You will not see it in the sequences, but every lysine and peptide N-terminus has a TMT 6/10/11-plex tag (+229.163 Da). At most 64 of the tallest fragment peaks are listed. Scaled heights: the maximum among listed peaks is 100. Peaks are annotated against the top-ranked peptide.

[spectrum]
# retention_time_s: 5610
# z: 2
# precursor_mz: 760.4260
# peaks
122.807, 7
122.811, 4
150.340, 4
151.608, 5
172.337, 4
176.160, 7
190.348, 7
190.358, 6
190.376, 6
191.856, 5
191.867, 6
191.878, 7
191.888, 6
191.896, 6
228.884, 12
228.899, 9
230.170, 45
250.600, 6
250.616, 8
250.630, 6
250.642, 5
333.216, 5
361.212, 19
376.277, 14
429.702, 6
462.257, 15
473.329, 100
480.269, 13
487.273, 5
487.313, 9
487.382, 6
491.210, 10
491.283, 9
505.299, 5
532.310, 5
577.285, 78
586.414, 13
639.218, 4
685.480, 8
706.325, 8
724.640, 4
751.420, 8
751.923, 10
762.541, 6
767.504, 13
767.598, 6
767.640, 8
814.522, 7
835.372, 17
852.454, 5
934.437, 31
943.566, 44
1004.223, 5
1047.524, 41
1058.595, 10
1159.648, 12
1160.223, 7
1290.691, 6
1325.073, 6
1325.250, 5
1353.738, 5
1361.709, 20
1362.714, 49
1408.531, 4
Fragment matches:
y_1 +K 376.277
y_2 +P 473.329
y_3 +L 586.414
y_4 +V 685.480
y_5 +E 814.522
y_6 +E 943.566
y_7 +N[+0.9840] 1058.595
y_8 +T 1159.648
b_1 +M 361.212
b_2 +T 462.257
b_3 +N[+0.9840] 577.285
b_4 +E 706.325
b_5 +E 835.372
b_6 +V 934.437
b_7 +L 1047.524
a_1 333.216
p-H2O 2+ 751.420
cleaved tag 230.170
p-H2O 2+ M+1 751.923
Candidate: MTN[+0.9840]EEVLPK
How sure: secure, 99%
Theoretical neutral mass: 1518.8369 Da; Precursor mass error: +0.3 ppm; Share of listed intensity explained: 58%; Bonds covered: 8 of 8; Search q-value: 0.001; Protein match: Acyl carrier protein (acpP, A0A0E3CZK3); Position in protein: 1-9; Organism: Lacticaseibacillus rhamnosus; Precursor neutral mass: 1518.837 Da; Order taken from the database: none

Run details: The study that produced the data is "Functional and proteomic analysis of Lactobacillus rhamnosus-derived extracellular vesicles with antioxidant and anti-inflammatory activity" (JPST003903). Material from Lacticaseibacillus rhamnosus was analysed. Vesicles lysed in 8 M urea, reduced with DTT, alkylated with iodoacetamide, trypsin digested, C18 desalted, TMT 6-plex labelled and pooled; nano-LC on PepMap C18 50 cm, 180 min gradient, Orbitrap Exploris 480. Cleaved with trypsin. Fragmentation mode: HCD.